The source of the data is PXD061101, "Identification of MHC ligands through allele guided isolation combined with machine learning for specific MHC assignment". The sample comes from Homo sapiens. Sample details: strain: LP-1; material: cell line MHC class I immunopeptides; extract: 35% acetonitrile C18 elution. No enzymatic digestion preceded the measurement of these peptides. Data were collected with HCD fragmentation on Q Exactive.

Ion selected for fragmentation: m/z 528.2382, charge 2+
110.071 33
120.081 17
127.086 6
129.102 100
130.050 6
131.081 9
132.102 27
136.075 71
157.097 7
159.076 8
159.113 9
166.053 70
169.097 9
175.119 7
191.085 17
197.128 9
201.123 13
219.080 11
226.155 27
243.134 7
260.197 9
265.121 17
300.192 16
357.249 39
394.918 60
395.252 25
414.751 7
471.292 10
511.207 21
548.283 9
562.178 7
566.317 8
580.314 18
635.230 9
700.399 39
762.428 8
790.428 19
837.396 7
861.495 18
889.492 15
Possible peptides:
- M(ox)ASDYDPKL	99%
Modifications: oxidation on M1
Formula: C45H70N10O17S
Theoretical neutral mass: 1054.4641 Da
Error: -2.1 ppm
Share of listed intensity explained: 23%
Backbone bonds with an ion: 4 of 8
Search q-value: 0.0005
Residues the ladder does not order: M1-A2, S3-D6
Explained peaks:
  132.102 y(1)
  136.075 immonium Y
  191.085 a(2)
  219.080 b(2)
  260.197 y(2)
  357.249 y(3)
  635.230 b(6)-CH4SO
  837.396 y(7)